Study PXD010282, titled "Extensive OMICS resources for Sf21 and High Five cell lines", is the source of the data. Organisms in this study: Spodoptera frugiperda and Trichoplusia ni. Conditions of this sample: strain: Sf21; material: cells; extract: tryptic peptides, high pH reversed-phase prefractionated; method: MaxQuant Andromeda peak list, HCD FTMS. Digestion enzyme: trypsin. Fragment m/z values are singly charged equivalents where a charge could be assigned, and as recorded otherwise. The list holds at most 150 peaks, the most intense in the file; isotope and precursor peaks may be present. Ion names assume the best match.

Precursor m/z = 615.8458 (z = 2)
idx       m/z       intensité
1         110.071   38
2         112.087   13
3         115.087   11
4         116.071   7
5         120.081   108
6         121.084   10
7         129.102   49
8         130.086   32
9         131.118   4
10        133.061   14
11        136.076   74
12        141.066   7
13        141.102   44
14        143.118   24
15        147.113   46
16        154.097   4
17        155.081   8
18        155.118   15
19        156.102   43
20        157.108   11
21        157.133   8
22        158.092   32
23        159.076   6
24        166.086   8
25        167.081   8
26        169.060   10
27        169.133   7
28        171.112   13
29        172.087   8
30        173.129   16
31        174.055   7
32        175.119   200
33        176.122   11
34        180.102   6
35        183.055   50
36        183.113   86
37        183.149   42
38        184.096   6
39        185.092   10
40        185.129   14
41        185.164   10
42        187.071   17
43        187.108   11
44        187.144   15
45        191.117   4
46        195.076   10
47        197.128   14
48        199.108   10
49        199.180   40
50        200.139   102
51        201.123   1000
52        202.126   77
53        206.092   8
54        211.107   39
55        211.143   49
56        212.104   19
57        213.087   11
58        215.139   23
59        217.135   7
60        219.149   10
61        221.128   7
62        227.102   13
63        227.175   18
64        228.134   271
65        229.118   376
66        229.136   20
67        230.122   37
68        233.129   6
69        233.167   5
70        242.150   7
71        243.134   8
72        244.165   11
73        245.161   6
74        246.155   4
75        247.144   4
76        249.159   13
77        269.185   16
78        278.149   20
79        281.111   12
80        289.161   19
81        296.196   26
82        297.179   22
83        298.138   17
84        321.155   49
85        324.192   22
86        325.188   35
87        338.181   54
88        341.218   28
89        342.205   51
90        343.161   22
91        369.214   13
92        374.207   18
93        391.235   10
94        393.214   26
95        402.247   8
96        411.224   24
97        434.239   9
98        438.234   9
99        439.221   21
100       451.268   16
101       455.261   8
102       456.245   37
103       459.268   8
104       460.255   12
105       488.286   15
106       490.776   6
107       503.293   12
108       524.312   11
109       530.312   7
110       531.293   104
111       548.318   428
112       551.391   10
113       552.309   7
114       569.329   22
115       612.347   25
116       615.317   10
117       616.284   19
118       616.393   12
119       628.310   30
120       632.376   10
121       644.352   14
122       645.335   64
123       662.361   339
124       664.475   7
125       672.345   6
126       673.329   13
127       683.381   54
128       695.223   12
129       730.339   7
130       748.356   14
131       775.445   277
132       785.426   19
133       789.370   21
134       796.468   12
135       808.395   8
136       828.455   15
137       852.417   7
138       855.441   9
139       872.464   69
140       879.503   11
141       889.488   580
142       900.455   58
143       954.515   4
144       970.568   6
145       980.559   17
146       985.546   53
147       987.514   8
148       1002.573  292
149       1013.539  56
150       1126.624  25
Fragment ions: 175.119 (y1 +R) | 338.181 (y2 +Y) | 451.268 (y3 +L) | 548.318 (y4 +P) | 662.361 (y5 +N) | 775.445 (y6 +L) | 889.488 (y7 +N) | 1002.573 (y8 +I) | 229.118 (b2 +DI) | 342.205 (b3 +I) | 456.245 (b4 +N) | 569.329 (b5 +L) | 157.108 (y1-H2O) | 158.092 (y1-NH3) | 321.155 (y2-NH3) | 434.239 (y3-NH3) | 531.293 (y4-NH3) | 645.335 (y5-NH3) | 872.464 (y7-NH3) | 985.546 (y8-NH3) | 211.107 (b2-H2O) | 324.192 (b3-H2O) | 438.234 (b4-H2O) | 439.221 (b4-NH3) | 201.123 (a2) | 183.149 (int(PL-CO)) | 199.180 (int(II-CO)) | 200.139 (int(IN-CO)) | 211.143 (int(PL)) | 212.104 (int(NP)) | 227.175 (int(II)) | 228.134 (int(IN)) | 325.188 (int(LNP)) | 341.218 (int(IIN)) | 374.207 (int(PLY)) | 455.261 (int(INLN)) | 112.087 (R-NH3 immonium) | 136.076 (Y immonium) | 176.122 (y1 isotope) | 202.126 (a2 isotope) | 229.136 (int(IN) isotope) | 230.122 (b2 isotope)
Candidate peptides:
1. DIINLNPLYR, almost certain
Molecular formula: C56H91N15O16
Mass error: +0.2 ppm
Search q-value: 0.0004
Precursor neutral mass: 1229.677 Da
Order not shown by the fragments: D1-I2